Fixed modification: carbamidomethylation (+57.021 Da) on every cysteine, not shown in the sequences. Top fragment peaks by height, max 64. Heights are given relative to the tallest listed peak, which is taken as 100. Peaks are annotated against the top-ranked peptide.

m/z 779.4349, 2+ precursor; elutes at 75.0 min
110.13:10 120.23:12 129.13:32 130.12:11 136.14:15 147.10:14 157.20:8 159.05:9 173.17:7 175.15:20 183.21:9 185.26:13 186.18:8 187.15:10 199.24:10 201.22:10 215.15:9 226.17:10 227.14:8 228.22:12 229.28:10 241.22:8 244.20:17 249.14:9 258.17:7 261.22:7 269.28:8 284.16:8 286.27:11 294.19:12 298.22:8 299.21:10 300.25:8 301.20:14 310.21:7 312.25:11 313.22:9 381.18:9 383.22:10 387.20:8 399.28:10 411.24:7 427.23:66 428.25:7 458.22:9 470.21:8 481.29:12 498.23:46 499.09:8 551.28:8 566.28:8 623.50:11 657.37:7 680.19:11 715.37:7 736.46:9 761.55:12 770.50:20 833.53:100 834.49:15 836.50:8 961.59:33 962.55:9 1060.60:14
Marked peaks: 175.15 [y1], 623.50 [y5], 736.46 [y6], 833.53 [y7], 961.59 [y8], 1060.60 [y9], 566.28 [y10++], 312.25 [b3], 427.23 [b4], 498.23 [b5], 157.20 [y1-H2O], 294.19 [b3-H2O], 185.26 [a2], 284.16 [a3], 399.28 [a4], 470.21 [a5], 481.29 [b5-NH3 or y8++], 770.50 [precursor-H2O++], 120.23 [imm. F], 428.25 [b4 isotope], 499.09 [b5 isotope], 834.49 [y7 isotope], 962.55 [y8 isotope]
What it could be:
1. [-17.0265]-QTVDAVKPLSFTLR: high
Modifications: cyclisation to pyroglutamate on the N-terminus
Monoisotopic mass: 1556.8562 Da
Mass error: -0.6 ppm
Explained intensity: 53%
Cleavages seen: 8 of 13
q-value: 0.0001
Measured neutral mass: 1556.855 Da
Stretches of unproven order: Q1-V3, S10-L13

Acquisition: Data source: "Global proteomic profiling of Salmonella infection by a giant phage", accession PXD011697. Sample details: organism: Salmonella enterica serovar Typhimurium; material: cells; medium: M9CA medium with glucose. The proteins underwent trypsin digestion. Tandem mass spectra were obtained on Orbitrap Fusion Lumos. Fragment m/z values are accurate only to about 0.5.